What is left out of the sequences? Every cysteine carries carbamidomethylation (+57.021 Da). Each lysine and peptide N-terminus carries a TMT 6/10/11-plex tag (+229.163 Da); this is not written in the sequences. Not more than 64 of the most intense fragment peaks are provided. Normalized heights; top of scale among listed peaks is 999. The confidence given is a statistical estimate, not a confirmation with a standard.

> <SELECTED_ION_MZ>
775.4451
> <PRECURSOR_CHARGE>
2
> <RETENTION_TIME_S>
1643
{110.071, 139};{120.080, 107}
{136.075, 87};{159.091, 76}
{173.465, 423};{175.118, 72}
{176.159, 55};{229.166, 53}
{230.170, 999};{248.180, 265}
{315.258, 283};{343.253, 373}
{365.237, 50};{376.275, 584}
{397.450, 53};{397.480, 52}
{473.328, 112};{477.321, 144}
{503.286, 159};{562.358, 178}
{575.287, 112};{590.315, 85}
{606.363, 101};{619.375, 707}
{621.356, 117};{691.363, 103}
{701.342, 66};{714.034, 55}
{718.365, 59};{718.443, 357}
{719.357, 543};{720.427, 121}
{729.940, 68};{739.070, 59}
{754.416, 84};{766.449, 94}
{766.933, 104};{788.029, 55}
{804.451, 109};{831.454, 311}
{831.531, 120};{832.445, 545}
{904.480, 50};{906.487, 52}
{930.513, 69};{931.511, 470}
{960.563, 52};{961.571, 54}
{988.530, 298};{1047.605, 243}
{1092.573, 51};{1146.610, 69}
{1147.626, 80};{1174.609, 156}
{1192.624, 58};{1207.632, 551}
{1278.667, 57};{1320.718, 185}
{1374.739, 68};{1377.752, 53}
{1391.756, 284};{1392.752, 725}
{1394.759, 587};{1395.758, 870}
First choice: ICSEIVGWK
Probability correct: 99%
Competing matches: n/a
Modifications: only the fixed ones; Precursor mass error: +1.1 ppm; Explained intensity: 55%; Protein: Protein yippee-like (CTHT_0027340, G0S6Y7); Residues: 75-83; Protein's organism: Chaetomium thermophilum; Observed mass: 1548.876 Da
Fragment ions: 159.09 W immonium, 230.17 cleaved tag, 315.26 a1+, 343.25 b1+, 376.28 y1+, 503.29 b2+, 562.36 y2+, 590.32 b3+, 619.38 y3+, 691.36 a4+, 701.34 b4-H2O+, 718.44 y4+, 719.36 b4+, 766.93 prec-NH3++, 804.45 a5+, 831.53 y5+, 832.45 b5+, 931.51 b6+, 960.56 y6+, 961.57 y6+ isotope, 988.53 b7+, 1047.61 y7+, 1146.61 a8+, 1174.61 b8+, 1207.63 y8+

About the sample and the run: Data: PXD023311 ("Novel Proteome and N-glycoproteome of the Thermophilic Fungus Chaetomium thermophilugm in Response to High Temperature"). Derived from Thermochaetoides thermophila. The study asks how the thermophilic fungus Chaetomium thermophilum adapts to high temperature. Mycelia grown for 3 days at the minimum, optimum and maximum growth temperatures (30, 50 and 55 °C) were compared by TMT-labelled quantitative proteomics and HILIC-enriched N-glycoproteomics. Sample details: strain: CGMCC 3.17990; material: mycelium; medium: CCM medium; time: 3 days growth; temperature: 30, 50 and 55 °C mixed in one TMT set; fraction: 15. Protease for the digest: trypsin. Spectra were acquired by HCD fragmentation; the instrument was Q Exactive Plus.